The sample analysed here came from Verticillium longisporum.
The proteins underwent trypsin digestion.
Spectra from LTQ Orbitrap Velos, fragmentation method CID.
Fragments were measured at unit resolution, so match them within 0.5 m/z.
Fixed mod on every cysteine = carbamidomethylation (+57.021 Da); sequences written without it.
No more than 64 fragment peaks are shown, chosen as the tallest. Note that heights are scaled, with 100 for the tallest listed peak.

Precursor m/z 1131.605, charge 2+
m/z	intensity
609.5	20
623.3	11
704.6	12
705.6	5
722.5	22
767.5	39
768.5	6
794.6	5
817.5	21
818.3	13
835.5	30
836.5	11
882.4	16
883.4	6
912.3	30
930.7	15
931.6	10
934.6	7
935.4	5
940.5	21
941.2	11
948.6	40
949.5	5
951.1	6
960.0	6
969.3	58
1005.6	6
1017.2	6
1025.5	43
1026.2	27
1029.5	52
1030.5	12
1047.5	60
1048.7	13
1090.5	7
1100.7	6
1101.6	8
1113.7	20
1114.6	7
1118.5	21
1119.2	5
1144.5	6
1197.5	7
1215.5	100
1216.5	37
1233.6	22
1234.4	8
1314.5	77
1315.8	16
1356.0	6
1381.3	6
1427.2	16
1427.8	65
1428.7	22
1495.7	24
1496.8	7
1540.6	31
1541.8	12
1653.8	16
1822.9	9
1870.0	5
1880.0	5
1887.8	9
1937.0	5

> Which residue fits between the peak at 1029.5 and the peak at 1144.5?
That is a gap of 115.0, so it matches aspartate (D) (residue mass 115.0).

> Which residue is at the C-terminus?
K (lysine).

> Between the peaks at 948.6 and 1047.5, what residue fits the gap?
The gap equals 98.9 and corresponds to valine (V), which has a residue mass of 99.1.

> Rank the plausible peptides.
#1 VLIGGPGQIIVADFDGTSFDLK	99%

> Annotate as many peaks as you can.
609.5: y5, 767.5: y7, 882.4: y8, 1029.5: y9, 1144.5: y10, 1215.5: y11, 1314.5: y12, 1427.8: y13, 1540.6: y14, 1822.9: y17, 912.3: y17++, 1880.0: y18, 940.5: y18++, 1937.0: y19, 969.3: y19++, 1025.5: y20++, 722.5: b8, 835.5: b9, 948.6: b10, 1047.5: b11, 1118.5: b12, 1233.6: b13, 1495.7: b15, 1653.8: b17, 1887.8: b19, 1197.5: y11-H2O, 960.0: y19-H2O++, 817.5: b9-H2O, 1100.7: b12-H2O, 1101.6: b12-NH3, 1870.0: b19-H2O, 1090.5: a12, 768.5: y7 M+1, 836.5: b9 M+1, 883.4: y8 M+1, 949.5: b10 M+1, 1030.5: y9 M+1, 1048.7: b11 M+1, 1216.5: y11 M+1, 1234.4: b13 M+1, 1428.7: y13 M+1, 1496.8: b15 M+1

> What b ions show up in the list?
b8, b9, b10, b11, b12, b13, b15, b17 and b19.